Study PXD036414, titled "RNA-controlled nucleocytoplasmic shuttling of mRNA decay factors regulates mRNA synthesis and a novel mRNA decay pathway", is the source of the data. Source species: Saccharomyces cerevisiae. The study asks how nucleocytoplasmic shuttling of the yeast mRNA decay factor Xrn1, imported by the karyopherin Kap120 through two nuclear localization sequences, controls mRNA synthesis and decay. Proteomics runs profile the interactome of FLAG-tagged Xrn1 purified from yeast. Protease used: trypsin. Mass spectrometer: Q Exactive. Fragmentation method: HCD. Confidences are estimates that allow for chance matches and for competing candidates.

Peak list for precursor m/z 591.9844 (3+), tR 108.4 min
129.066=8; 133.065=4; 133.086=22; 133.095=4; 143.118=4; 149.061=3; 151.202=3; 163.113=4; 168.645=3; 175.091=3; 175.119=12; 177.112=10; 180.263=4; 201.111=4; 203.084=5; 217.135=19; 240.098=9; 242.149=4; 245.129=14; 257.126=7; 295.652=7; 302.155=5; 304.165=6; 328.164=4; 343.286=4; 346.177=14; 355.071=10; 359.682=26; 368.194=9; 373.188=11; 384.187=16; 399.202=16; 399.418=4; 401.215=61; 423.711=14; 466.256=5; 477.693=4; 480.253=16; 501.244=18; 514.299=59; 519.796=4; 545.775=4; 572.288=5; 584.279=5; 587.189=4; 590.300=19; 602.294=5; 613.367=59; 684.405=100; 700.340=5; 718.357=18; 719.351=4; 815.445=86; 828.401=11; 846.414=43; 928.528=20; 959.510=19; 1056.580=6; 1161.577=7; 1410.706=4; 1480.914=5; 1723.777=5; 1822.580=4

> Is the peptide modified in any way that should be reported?
No, none to report.

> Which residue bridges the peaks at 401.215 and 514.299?
A residue mass of 113.084, that of leucine or isoleucine (L/I), matches the observed gap of 113.084.

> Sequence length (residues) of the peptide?
15 residues in total.

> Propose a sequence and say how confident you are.
PFTPFQQLMAVLPER, 99%

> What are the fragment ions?
mz,ion
175.119,y1
304.165,y2
401.215,y3
201.111,y3^2
514.299,y4
613.367,y5
684.405,y6
815.445,y7
928.528,y8
1056.580,y9
245.129,b2
346.177,b3
590.300,b5
718.357,b6
846.414,b7
1161.577,b10
384.187,y3-17
519.796,y9-18^2
328.164,b3-18
572.288,b5-18
700.340,b6-18
828.401,b7-18
217.135,a2
175.091,internal MA-28
203.084,internal MA
242.149,internal QL
257.126,internal QQ
302.155,internal MAV
373.188,internal PFQ
501.244,internal PFQQ